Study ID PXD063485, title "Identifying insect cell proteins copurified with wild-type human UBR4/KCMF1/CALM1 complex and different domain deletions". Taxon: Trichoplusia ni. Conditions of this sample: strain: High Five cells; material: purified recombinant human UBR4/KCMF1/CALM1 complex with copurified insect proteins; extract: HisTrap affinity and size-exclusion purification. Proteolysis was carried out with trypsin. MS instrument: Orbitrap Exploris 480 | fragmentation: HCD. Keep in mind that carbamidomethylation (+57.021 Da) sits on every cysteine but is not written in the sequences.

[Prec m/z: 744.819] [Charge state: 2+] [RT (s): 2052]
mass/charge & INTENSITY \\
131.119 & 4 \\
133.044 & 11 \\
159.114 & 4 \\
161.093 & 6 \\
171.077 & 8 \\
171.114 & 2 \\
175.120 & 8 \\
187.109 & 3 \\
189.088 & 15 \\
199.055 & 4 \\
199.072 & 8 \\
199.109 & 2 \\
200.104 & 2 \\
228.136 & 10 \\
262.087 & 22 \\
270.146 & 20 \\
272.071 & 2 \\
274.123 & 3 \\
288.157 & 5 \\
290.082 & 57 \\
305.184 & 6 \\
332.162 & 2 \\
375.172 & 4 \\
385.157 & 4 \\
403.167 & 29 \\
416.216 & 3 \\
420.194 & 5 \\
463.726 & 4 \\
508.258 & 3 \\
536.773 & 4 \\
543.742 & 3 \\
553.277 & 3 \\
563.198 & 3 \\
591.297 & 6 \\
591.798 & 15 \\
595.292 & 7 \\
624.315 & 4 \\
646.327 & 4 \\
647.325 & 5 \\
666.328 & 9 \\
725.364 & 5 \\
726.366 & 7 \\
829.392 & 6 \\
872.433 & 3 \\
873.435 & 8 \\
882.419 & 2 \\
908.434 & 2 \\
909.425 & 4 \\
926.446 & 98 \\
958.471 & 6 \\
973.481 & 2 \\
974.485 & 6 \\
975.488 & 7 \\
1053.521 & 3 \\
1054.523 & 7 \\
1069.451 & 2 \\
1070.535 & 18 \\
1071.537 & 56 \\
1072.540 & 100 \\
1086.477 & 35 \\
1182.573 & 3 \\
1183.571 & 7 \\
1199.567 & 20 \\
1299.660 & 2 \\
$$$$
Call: CELCPYASTTMR - 0.99
Molecular formula: C60H97N17O21S3 | Calculated monoisotopic mass: 1487.6207 Da | Explained intensity: 51% | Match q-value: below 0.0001 | Protein: Transcriptional repressor CTCFL-like (LOC113503682, A0A7E5WLA4) | Neutral mass: 1487.623 Da
Explained peaks:
175.12: y1 +R
508.26: y4 +TTM
595.29: y5 +S
666.33: y6 +A
829.39: y7 +Y
926.45: y8 +P
463.73: y8^2
1086.48: y9 +C
543.74: y9^2
1199.57: y10 +L
290.08: b2 +CE
403.17: b3 +L
563.20: b4 +C
908.43: y8-18
909.43: y8-17
1069.45: y9-17
272.07: b2-18
385.16: b3-18
133.04: a1
262.09: a2
375.17: a3
161.09: int. ST-28
171.08: int. ST-18
189.09: int. ST
274.12: int. LC
332.16: int. PYA